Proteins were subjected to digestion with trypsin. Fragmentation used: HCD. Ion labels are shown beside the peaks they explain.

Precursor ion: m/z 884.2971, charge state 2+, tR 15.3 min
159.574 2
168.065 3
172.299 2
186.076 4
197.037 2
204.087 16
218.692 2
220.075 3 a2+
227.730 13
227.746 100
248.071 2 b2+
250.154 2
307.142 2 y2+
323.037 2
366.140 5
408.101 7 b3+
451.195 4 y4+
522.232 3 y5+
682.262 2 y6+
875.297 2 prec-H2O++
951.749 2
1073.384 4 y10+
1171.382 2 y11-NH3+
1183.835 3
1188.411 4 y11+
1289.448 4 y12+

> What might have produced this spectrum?
  C(cam)SC(cam)ATDGSC(cam)SC(cam)AGSC(cam)K, firm

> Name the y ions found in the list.
y2, y4, y5, y6, y10, y11 and y12.

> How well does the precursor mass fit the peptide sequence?
theoretical_mz=884.2966; error=+0.6 ppm.